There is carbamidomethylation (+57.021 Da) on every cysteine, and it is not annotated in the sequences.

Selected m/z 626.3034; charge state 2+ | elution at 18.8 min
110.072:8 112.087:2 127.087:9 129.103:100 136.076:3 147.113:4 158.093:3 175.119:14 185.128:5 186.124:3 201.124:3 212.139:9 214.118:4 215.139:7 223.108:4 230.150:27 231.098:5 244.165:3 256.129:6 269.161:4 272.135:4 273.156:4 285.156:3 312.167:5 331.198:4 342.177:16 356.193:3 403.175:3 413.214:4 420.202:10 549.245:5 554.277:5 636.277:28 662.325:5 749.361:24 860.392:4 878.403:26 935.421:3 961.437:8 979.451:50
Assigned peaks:
175.119  y1 +R
420.202  y3 +MN
549.245  y4 +E
636.277  y5 +S
749.361  y6 +I
878.403  y7 +E
979.451  y8 +T
554.277  y9^2 +K
273.156  b2 +[+43.0058]-TK
158.093  y1-17
272.135  y2-17
403.175  y3-17
860.392  y7-18
961.437  y8-18
256.129  b2-17
356.193  b3-18
201.124  int IS
212.139  int KT-18
230.150  int KT
231.098  int TE
112.087  R-17 immonium
Assignment: [+43.0058]-TKTEISEMNR
Confidence: secure, 99%
Mods: carbamylation on the N-terminus | Precursor mass error: -0.2 ppm | Matched intensity: 55% | Neutral mass: 1250.592 Da

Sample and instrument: Derived from Homo sapiens. Conditions of this sample: material: lung tissue; clinical group: lung squamous cell carcinoma tumor; method: label-free LC-MS/MS, Q Exactive, basic reversed-phase fractionation; fraction: bRPLC fraction 11. The protein sample was treated with trypsin for digestion. Precursors were fragmented using HCD.